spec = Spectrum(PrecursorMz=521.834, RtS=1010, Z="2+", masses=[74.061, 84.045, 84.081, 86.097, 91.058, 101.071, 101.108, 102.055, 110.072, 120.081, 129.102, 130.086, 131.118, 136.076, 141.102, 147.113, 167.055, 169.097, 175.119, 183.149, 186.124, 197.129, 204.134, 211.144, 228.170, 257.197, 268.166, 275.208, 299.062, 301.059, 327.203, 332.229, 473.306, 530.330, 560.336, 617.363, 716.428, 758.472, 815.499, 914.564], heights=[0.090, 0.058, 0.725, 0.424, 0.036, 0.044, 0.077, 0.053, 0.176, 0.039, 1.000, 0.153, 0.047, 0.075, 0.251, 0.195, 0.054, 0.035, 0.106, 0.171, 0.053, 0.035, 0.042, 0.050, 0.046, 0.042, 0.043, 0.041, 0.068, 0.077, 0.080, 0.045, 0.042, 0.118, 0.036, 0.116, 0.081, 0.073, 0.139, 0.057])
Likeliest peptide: KVVVSPTK[Carbamidomethyl]K, probability 0.60
Assigned peaks: y1 at 147.113, y2 at 332.229, y4 at 530.330, y5 at 617.363, y6 at 716.428, y7 at 815.499, y8 at 914.564, b2 at 228.170, y1-H2O at 129.102, y1-NH3 at 130.086, b2-NH3 at 211.144, a1 at 101.108, Imm-T at 74.061, Imm-K-NH3 at 84.081

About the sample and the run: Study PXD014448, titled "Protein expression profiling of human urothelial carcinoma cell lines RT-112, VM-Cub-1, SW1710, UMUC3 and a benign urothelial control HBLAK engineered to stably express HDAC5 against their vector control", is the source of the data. The sample was obtained from Homo sapiens. The sample: strain: SW1710; material: cultured cells; genotype: HDAC5 overexpression (lentiviral); health: urothelial carcinoma; medium: DMEM GlutaMAX with 10% fetal calf serum. The digest was prepared with trypsin. Instrument = Q Exactive; fragmentation = HCD.